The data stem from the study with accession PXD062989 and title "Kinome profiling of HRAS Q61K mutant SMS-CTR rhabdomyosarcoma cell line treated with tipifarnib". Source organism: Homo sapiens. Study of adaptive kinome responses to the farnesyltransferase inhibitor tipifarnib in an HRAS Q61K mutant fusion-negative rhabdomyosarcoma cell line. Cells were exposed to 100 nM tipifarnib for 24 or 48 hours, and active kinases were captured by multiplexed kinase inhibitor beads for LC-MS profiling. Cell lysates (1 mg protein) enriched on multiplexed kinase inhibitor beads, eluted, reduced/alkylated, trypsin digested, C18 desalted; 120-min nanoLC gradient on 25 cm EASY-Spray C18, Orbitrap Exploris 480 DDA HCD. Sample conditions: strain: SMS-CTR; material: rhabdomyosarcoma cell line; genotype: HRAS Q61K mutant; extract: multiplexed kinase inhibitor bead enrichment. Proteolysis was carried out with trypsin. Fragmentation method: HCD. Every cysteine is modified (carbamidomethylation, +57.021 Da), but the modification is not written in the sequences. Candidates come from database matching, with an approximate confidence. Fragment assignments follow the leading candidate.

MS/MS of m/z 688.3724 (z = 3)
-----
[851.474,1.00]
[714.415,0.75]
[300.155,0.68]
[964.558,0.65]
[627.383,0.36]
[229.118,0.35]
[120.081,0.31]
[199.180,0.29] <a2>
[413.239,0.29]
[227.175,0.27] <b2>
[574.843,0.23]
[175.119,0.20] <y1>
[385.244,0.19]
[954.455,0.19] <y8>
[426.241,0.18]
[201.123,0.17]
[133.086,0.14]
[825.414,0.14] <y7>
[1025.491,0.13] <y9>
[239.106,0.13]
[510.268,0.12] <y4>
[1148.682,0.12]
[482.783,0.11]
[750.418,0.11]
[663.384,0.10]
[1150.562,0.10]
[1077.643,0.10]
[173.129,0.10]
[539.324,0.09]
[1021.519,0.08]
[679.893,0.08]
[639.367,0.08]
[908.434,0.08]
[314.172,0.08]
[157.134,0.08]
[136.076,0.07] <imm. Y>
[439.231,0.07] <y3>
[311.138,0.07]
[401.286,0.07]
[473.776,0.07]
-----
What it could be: {"ILILSGDVNLAESDLAYTR": "fairly confident"}
Mods: none
Elemental formula: C91H151N23O31
Monoisotopic mass: 2062.0946 Da
Precursor error: +0.4 ppm
Intensity explained: 18%
Backbone bonds with an ion: 7 of 18
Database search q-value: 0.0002
Observed mass: 2062.095 Da